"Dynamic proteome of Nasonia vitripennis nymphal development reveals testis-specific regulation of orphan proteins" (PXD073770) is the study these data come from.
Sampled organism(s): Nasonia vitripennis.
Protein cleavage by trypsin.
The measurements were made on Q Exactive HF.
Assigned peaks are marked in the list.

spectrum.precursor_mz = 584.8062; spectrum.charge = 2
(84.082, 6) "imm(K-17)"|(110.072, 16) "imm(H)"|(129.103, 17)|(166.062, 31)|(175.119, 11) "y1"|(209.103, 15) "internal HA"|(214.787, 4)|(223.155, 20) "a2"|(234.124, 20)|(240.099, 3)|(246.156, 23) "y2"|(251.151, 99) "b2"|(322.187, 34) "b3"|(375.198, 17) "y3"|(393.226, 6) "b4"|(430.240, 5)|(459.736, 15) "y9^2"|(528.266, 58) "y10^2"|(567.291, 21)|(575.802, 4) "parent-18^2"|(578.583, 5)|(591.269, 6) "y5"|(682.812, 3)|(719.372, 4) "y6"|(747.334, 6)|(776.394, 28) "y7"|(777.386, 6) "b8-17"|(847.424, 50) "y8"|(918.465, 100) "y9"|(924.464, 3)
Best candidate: LHAAGKTDEAR
Estimated probability: 99%
Modified residues: none
Molecular formula: C48H81N17O17
Precursor mass error: -1.5 ppm
Intensity explained: 81%
Backbone bonds with an ion: 9 of 10
Organism: Nasonia vitripennis
Order taken from the database: T7-D8